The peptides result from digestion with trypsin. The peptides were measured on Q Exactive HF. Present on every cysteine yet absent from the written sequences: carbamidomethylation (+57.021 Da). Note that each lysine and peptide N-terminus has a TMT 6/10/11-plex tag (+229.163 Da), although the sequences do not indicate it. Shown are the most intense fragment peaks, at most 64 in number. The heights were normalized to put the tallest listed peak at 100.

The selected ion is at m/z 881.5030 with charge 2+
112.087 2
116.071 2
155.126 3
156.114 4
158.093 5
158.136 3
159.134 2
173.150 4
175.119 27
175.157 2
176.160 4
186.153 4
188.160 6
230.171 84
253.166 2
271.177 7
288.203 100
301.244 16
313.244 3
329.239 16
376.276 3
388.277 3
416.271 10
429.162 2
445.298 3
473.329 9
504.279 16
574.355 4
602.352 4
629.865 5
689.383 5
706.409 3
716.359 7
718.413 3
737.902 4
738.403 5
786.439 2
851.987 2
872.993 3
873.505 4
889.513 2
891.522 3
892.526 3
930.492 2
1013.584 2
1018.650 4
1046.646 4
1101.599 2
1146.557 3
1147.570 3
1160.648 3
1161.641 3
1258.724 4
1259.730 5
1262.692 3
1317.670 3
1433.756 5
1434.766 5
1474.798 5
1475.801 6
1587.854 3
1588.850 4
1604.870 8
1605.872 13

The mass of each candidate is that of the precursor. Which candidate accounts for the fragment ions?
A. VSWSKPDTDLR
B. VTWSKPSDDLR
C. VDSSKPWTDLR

Answer: A
Looking at matched b and y ions, we get 15 for A, 7 for B and 10 for C.

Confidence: 0.99
Fragment matches: {"immonium R-NH3": 112.087, "y1-NH3": 158.093, "y1": 175.119, "tag ion": 230.171, "y2-NH3": 271.177, "y2": 288.203, "a1": 301.244, "b1": 329.239, "a2": 388.277, "b2": 416.271, "internal PDTD": 429.162, "internal SK": 445.298, "y4": 504.279, "a3": 574.355, "b3": 602.352, "b7++": 629.865, "b4": 689.383, "y6": 716.359, "internal SWSK": 718.413, "b9++": 737.902, "b9++ isotope": 738.403, "precursor-NH3++": 872.993, "a5": 1018.650, "b5": 1046.646, "y8": 1160.648, "b7": 1258.724, "b7 isotope": 1259.730, "y10": 1433.756, "y10 isotope": 1434.766, "b9": 1474.798, "b9 isotope": 1475.801}